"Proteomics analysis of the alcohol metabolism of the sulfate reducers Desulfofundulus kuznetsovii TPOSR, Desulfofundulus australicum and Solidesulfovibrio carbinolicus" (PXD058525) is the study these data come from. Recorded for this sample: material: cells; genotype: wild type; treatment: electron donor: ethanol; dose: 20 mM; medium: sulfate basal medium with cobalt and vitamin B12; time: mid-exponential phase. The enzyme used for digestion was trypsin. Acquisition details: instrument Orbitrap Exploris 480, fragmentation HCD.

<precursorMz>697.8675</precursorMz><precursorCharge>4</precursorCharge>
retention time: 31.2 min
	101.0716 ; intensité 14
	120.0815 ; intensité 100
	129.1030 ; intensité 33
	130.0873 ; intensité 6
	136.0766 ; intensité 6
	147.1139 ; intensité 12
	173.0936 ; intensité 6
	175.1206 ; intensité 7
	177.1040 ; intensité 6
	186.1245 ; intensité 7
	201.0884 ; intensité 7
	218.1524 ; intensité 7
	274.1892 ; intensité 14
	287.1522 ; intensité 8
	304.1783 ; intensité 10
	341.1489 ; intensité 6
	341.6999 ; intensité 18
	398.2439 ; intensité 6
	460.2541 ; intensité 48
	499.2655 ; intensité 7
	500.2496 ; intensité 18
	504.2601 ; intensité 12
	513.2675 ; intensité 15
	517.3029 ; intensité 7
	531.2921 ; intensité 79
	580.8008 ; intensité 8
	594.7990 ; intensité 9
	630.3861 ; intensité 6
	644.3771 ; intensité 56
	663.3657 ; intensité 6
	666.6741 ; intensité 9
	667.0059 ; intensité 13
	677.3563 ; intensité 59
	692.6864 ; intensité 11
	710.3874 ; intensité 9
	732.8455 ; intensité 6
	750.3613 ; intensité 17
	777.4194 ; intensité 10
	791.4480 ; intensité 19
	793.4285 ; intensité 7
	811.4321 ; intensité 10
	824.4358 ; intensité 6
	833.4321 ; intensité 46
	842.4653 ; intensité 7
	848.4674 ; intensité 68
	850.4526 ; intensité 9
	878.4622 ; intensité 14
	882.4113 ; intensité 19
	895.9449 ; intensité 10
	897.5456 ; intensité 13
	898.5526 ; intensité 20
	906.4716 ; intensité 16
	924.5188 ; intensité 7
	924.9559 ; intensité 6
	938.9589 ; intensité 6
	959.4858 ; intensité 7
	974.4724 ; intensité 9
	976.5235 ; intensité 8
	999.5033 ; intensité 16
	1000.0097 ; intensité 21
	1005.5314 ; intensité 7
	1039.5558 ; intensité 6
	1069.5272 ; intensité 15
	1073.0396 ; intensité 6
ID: AEGKNPLTIDSKAPAGDFQGFLAGEVR, 99%
Mods: none | Mass error: +7.8 ppm | Bonds covered: 17 of 26 | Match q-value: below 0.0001 | From protein: Pyruvate:ferredoxin oxidoreductase (nifJ, A0A4P6HK05) | Neutral mass: 2787.441 Da | Stretches of unproven order: G3-N5, P6-L7, S11-A13, P14-D17, G24-E25
Assignments:
- y1, 175.1206
- y2, 274.1892
- y4, 460.2541
- y5, 531.2921
- y6, 644.3771
- y7, 791.4480
- y8, 848.4674
- y9, 976.5235
- y26+++, 906.4716
- b2, 201.0884
- b5, 500.2496
- b7, 710.3874
- b8, 811.4321
- b9, 924.5188
- b10, 1039.5558
- b13++, 663.3657
- b17++, 833.4321
- b20++, 999.5033
- b20+++, 666.6741
- b21++, 1073.0396
- b8-H2O, 793.4285
- a2, 173.0936
- int GK, 186.1245
- int PAGD, 341.1489
- imm. Q, 101.0716
- imm. F, 120.0815
- b20+++ M+1, 667.0059
- b20++ M+1, 1000.0097
Probably mixed in: FRPYADKFYEM[+15.9949]LGELAK, charge 3, m/z 698.69; its peaks: y1 147.1139, y2 218.1524, b2 304.1783, y5 517.3029, y6 630.3861, b6 750.3613, y7 777.4194, b7 878.4622, y9 1069.5272